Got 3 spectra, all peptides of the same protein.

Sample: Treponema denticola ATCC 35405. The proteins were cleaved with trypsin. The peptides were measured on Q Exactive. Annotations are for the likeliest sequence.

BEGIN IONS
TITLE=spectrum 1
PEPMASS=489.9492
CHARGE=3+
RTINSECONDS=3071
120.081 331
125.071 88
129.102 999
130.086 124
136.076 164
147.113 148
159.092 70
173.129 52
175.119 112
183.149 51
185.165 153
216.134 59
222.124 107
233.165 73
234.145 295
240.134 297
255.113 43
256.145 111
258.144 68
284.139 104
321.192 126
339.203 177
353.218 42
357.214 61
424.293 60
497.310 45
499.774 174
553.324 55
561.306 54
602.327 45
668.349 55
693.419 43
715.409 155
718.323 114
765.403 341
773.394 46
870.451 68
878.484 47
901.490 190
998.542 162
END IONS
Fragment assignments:
| m/z | ion |
|---|---|
| 129.102 | y1-H2O |
| 765.403 | internal PWLRPD |
| 240.134 | b2-H2O |
| 234.145 | y2 |
| 901.490 | y7 |
| 339.203 | b3-H2O |
| 499.774 | y8++ |
| 998.542 | y8 |
| 715.409 | y6 |
| 147.113 | y1 |
| 130.086 | y1-NH3 |
| 159.092 | immonium W |
| 258.144 | b2 |
| 357.214 | b3 |
| 216.134 | y2-H2O |
| 553.324 | internal PWLR |
| 602.327 | y5 |
Rank 1: EKVIPWLRPDSK
ID confidence: very high, 99%

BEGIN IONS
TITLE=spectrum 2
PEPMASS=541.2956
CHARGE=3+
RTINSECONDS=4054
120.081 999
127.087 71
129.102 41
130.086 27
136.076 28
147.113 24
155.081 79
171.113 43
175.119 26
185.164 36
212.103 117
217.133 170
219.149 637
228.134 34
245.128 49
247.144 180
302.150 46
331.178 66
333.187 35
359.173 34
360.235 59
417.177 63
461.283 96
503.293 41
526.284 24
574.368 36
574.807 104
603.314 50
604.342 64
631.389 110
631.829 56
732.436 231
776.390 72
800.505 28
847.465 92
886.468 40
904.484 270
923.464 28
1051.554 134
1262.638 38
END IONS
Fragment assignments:
| m/z | ion |
|---|---|
| 120.081 | immonium F |
| 219.149 | a2 |
| 904.484 | y9 |
| 732.436 | y7 |
| 247.144 | b2 |
| 217.133 | internal PF-CO |
| 1051.554 | y10 |
| 212.103 | internal GGP |
| 631.389 | y6 |
| 574.807 | y11++ |
| 461.283 | y4 |
| 847.465 | y8 |
| 155.081 | internal GP |
| 127.087 | internal GP-CO |
| 417.177 | internal PFGD |
| 631.829 | y13++ |
| 603.314 | y12++ |
| 245.128 | internal PF |
| 302.150 | internal GPF |
| 171.113 | internal IG |
| 129.102 | y1-H2O |
| 886.468 | y9-H2O |
| 1262.638 | b13 |
| 574.368 | y5 |
| 359.173 | internal GGPF |
| 228.134 | internal IGG |
| 130.086 | y1-NH3 |
| 526.284 | y10++ |
| 147.113 | y1 |
Rank 1: FVIGGPFGDTGLTGRK
ID confidence: very high, 99%

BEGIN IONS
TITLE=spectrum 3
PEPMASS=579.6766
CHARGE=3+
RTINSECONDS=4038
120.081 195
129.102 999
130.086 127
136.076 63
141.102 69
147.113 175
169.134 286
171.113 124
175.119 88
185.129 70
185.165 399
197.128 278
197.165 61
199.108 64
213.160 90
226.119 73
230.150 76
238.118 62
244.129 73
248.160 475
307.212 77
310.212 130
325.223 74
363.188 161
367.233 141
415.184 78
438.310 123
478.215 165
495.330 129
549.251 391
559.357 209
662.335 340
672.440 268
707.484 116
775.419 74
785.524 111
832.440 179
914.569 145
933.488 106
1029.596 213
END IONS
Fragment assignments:
| m/z | ion |
|---|---|
| 129.102 | y1-H2O |
| 248.160 | y2 |
| 185.165 | a2 |
| 549.251 | y5 |
| 662.335 | y6 |
| 169.134 | internal PV-CO |
| 197.128 | internal PV |
| 832.440 | y8 |
| 147.113 | y1 |
| 478.215 | y4 |
| 363.188 | y3 |
| 367.233 | internal PVLG |
| 310.212 | internal PVL |
| 130.086 | y1-NH3 |
| 171.113 | internal LG |
| 438.310 | b4 |
| 707.484 | b7 |
| 933.488 | y9 |
| 213.160 | b2 |
| 415.184 | internal LADD |
| 230.150 | y2-H2O |
| 325.223 | internal KPV |
| 775.419 | y7 |
| 185.129 | internal LA |
| 199.108 | internal PT |
Rank 1: VIKPVLGPTGLLADDTK
ID confidence: very high, 99%

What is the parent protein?
S-adenosylmethionine synthase (metK, Q73JR4).

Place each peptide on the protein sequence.
EKVIPWLRPDSK (161-172), VIKPVLGPTGLLADDTK (213-229), FVIGGPFGDTGLTGRK (238-253).

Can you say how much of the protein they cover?
The covered part amounts to 45 of 389 residues (12%).